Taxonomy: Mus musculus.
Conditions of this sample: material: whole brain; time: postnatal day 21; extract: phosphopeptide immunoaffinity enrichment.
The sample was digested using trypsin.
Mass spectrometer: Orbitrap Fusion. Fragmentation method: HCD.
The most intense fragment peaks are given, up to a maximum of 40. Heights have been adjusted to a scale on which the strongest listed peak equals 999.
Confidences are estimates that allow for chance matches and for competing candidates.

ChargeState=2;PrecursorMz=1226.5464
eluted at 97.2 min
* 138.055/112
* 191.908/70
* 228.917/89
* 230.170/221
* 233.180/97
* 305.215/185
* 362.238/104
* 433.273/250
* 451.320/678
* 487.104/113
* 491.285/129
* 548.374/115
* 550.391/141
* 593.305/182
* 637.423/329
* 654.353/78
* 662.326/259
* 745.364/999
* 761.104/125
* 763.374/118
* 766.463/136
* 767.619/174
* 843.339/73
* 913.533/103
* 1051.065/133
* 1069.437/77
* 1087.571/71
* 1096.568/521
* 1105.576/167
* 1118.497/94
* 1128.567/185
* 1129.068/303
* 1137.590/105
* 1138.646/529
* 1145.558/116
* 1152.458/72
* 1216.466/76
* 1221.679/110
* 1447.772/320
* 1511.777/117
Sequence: [TMTpro]-GAC[Carbamidomethyl]S[Phospho]T[Phospho]PEM[Oxidation]PQFESVK[TMTpro] [firm]
Mods: a TMTpro tag on the N-terminus, carbamidomethylation on C3, phosphorylation on S4, phosphorylation on T5, oxidation on M8 and a TMTpro tag on K15
Molecular formula: C86[13C]14H162N20[15N]4O38P2S2
Theoretical neutral mass: 2451.0750 Da
Error: +1.3 ppm
Matched intensity: 47%
Cleavages seen: 10 of 14
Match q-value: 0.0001
Organism: Mus musculus
Neutral mass: 2451.078 Da
Residues the ladder does not order: S4-T5, P6-M8, P9-Q10
Annotated peaks: 305.215 = tag ion, 362.238 = b1, 433.273 = b2, 451.320 = y1, 550.391 = y2, 593.305 = b3, 637.423 = y3, 662.326 = b4-98, 766.463 = y4, 843.339 = b5-98, 913.533 = y5, 1069.437 = b7-98, 1138.646 = y7, 1216.466 = b8-98, 1221.679 = y8-64, 1447.772 = y10-64, 1511.777 = y10